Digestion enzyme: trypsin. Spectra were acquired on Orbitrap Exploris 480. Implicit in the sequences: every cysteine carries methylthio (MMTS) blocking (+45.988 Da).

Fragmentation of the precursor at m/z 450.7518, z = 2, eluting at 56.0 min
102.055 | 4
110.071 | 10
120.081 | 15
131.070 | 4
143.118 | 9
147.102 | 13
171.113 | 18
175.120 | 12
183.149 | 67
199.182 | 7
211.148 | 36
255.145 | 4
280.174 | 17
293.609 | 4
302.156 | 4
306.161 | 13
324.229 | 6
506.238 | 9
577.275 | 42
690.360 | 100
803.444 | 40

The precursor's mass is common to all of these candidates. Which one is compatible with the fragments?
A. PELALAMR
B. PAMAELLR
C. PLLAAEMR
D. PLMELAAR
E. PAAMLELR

Select C (PLLAAEMR). Count the b and y ions that match: 3 for A, 2 for B, 8 for C, 4 for D and 2 for E.

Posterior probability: 99%
Identified fragments: 102.055 = imm(E), 175.120 = y1, 183.149 = a2, 211.148 = b2, 306.161 = y2, 324.229 = b3, 506.238 = y4, 577.275 = y5, 690.360 = y6, 803.444 = y7